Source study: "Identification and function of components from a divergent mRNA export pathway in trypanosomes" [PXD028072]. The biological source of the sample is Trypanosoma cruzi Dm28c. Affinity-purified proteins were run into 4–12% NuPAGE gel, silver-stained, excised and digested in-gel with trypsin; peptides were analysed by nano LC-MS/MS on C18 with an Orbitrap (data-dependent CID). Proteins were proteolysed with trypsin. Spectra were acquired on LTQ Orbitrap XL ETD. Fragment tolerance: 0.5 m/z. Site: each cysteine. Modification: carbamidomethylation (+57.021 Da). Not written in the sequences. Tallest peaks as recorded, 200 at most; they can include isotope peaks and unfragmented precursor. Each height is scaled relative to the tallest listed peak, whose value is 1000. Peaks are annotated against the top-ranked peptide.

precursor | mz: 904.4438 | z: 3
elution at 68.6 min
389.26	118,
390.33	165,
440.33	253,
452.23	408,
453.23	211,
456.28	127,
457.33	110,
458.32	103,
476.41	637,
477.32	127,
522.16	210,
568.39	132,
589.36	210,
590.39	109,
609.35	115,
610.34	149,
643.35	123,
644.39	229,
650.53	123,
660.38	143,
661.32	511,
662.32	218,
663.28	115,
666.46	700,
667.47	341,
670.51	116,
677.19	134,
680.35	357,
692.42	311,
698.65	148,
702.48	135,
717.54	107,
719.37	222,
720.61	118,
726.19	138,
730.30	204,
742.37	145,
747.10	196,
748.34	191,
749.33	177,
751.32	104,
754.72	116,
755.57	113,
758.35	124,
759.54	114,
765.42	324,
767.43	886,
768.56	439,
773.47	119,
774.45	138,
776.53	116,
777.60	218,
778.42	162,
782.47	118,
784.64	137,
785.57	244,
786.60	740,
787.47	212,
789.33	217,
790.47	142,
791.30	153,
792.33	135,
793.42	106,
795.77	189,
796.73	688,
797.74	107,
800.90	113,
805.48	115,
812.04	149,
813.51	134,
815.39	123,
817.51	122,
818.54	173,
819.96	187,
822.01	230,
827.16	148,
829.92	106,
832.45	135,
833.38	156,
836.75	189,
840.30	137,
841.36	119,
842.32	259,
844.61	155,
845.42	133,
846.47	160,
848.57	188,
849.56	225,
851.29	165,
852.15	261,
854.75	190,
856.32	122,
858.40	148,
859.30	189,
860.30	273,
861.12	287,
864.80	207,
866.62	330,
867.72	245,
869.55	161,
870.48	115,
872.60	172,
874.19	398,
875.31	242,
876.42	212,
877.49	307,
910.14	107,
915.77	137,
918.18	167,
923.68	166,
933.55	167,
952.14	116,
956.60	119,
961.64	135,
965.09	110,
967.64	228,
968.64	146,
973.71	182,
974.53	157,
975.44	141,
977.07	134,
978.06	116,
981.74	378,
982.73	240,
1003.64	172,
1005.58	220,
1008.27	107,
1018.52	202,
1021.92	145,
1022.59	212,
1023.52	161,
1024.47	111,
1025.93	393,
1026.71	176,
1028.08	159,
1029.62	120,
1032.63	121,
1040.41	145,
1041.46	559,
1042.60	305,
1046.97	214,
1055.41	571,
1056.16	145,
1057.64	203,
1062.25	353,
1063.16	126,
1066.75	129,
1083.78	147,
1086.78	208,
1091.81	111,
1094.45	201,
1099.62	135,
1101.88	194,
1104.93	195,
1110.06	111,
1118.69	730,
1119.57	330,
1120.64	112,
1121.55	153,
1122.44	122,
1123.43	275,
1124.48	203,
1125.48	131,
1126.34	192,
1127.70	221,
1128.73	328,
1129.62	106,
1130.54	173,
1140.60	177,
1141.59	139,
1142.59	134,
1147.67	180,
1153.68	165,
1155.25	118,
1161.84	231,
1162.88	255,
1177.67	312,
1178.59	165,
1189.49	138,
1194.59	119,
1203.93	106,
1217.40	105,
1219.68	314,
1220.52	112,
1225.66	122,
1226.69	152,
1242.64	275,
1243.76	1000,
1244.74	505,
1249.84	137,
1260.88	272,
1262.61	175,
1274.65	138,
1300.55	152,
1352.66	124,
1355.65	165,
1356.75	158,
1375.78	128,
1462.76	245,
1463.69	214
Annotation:
- y3, 389.26
- y4, 476.41
- y5, 589.36
- y6, 660.38
- y9, 1005.58
- y11, 1177.67
- y17²⁺, 877.49
- y20²⁺, 1025.93
- b3, 390.33
- b6, 661.32
- b10, 1029.62
- b11, 1130.54
- b12, 1243.76
- b16²⁺, 796.73
- b21²⁺, 1062.25
- b22²⁺, 1118.69
- y4 iso1, 477.32
- y5 iso1, 590.39
- b6 iso1, 662.32
- y11 iso1, 1178.59
- b12 iso1, 1244.74
Call: NQFDGVSPLATLGYAGDSEEAISTLR
Est. probability: 99%
Lower-ranked matches: none close
Modifications: none | Chemical formula: C117H183N31O43 | Precursor mass error: +0.4 ppm | Share of listed intensity explained: 18% | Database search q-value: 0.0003 | Source protein: Uncharacterized protein (TCDM_01592, V5DQC4) | Observed mass: 2710.310 Da